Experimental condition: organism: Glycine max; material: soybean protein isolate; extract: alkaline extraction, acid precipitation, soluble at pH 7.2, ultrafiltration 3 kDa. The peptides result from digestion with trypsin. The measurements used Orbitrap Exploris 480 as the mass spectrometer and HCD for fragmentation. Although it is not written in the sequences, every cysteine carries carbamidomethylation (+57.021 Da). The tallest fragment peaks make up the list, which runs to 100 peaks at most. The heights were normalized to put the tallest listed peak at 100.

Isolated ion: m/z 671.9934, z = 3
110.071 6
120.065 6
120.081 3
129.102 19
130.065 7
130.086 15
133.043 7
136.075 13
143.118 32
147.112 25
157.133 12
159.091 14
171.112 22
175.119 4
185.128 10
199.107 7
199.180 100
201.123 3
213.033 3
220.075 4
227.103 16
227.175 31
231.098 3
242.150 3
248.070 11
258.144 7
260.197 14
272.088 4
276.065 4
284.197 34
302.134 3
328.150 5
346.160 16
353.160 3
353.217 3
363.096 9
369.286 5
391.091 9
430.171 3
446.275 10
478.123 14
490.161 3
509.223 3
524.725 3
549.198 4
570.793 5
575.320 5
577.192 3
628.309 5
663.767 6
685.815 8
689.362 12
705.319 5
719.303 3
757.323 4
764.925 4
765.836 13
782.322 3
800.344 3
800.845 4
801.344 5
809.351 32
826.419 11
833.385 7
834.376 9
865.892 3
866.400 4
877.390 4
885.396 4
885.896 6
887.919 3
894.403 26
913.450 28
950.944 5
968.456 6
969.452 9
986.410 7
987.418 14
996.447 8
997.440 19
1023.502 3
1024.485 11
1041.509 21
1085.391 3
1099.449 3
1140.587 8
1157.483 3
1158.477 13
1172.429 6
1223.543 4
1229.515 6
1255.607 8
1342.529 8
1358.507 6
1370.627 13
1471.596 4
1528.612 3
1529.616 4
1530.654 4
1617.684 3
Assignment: LLGLSCDDVQSHNEWIK
Probability: 99%
Modified residues: only the fixed ones | Formula: C87H136N24O29S | Precursor error: -2.1 ppm | Matched intensity: 68%
Annotation: [(199.180, "a2"), (284.197, "b3"), (143.118, "internal-LG-CO"), (809.351, "y13²⁺"), (227.175, "b2"), (913.450, "y7"), (894.403, "y15²⁺"), (147.112, "y1"), (171.112, "internal-LG"), (1041.509, "y8"), (129.102, "y1-H2O"), (130.086, "y1-NH3"), (159.091, "W immonium"), (478.123, "internal-SCDD"), (260.197, "y2"), (765.836, "y12²⁺"), (1370.627, "y11"), (689.362, "y5"), (826.419, "y6"), (1024.485, "y8-NH3"), (248.070, "internal-SC"), (446.275, "y3"), (363.096, "internal-SCD"), (391.091, "internal-CDD"), (1140.587, "y9"), (1255.607, "y10"), (685.815, "y11²⁺"), (133.043, "C(cam) immonium"), (258.144, "internal-GLS"), (885.896, "y15-NH3²⁺"), (110.071, "H immonium"), (628.309, "y10²⁺"), (950.944, "y16²⁺"), (570.793, "y9²⁺"), (801.344, "y13-NH3²⁺ isotope"), (575.320, "y4"), (866.400, "y14²⁺ isotope"), (1530.654, "y12"), (885.396, "y15-H2O²⁺"), (276.065, "internal-CD"), (220.075, "internal-SC-CO"), (757.323, "y12-NH3²⁺"), (800.845, "y13-NH3²⁺"), (201.123, "internal-LS"), (1617.684, "y13"), (865.892, "y14²⁺"), (800.344, "y13-H2O²⁺"), (430.171, "internal-NEW"), (490.161, "internal-CDDV"), (1023.502, "y8-H2O")]